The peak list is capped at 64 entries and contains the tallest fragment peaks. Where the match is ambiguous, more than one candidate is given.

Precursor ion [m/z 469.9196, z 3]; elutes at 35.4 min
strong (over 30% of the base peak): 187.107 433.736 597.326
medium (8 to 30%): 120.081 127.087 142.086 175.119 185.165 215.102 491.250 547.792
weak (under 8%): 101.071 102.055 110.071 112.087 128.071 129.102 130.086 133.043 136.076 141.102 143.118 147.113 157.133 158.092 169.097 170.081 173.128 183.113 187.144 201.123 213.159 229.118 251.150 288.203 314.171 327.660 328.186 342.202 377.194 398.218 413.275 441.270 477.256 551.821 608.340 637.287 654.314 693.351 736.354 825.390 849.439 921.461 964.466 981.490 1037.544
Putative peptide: DVVIDLVC(cam)YRR (confidence 99%)
Modifications: carbamidomethylation on C8 | Chemical formula: C61H102N18O18S | Monoisotopic mass: 1406.7340 Da | Backbone bonds with an ion: 7 of 10 | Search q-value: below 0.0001 | From protein: 2-oxoglutarate dehydrogenase E1 component (sucA, B6EHV4) | Organism: Aliivibrio salmonicida
Interpreted peaks: 112.087 [immonium R-NH3], 133.043 [immonium C(cam)], 136.076 [immonium Y], 158.092 [y1-NH3], 175.119 [y1], 185.165 [internal VI-CO], 187.107 [a2], 201.123 [internal ID-CO], 213.159 [internal VI], 215.102 [b2], 229.118 [internal ID], 314.171 [b3], 327.660 [y4^2], 328.186 [internal VID], 342.202 [internal IDL], 377.194 [y5^2], 433.736 [y6^2], 441.270 [internal VIDL], 477.256 [y3-NH3], 491.250 [y7^2], 547.792 [y8^2], 597.326 [y9^2], 637.287 [y4-NH3], 654.314 [y4], 736.354 [y5-NH3], 849.439 [y6-NH3], 964.466 [y7-NH3], 981.490 [y7]

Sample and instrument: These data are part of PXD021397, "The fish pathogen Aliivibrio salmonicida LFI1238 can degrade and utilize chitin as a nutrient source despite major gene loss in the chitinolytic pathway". The specimen is from Aliivibrio salmonicida LFI1238. Conditions of this sample: strain: LFI1238; medium: minimal medium with 1% beta-chitin as sole carbon source; time: mid-exponential phase. Digest: trypsin. Instrument: Q Exactive; fragmentation: HCD.